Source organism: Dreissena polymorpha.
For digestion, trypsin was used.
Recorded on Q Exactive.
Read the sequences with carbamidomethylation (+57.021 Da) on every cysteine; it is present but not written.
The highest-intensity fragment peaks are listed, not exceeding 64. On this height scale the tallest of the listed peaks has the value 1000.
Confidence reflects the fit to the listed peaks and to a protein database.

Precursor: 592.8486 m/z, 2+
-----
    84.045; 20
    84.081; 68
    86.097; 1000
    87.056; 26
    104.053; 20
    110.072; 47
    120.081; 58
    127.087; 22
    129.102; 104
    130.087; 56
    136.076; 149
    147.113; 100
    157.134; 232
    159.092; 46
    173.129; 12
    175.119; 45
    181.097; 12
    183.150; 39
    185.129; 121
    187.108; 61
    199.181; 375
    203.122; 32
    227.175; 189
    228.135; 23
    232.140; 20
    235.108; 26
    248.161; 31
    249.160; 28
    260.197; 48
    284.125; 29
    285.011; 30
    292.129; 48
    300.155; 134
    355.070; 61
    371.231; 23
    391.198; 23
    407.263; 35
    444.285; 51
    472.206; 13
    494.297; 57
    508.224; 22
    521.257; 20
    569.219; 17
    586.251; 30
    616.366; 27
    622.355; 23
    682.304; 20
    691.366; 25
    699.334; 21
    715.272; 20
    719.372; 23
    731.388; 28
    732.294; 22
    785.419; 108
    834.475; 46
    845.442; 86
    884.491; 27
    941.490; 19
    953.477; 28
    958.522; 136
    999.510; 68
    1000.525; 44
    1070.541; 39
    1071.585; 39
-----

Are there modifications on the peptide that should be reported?
No modifications to list.

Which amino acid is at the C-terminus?
K, lysine.

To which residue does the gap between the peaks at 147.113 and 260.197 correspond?
Measured gap 113.084 versus residue mass 113.084: a match to leucine or isoleucine (L/I).

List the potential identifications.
{"ILLNDDQLLK": 0.99}

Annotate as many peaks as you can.
ion	m/z
imm(Q-NH3)	84.045
imm(K-NH3)	84.081
imm(L/I)	86.097
imm(N)	87.056
y1-H2O	129.102
y1-NH3	130.087
y1	147.113
a2	199.181
b2	227.175
LN internal	228.135
y2	260.197
DDQL internal	472.206
y5	616.366
y6	731.388
y7	845.442
y8-NH3	941.490
y8	958.522

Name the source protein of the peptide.
F-actin-capping protein subunit alpha (DPMN_121042, A0A9D4GM09), residues 36 to 45.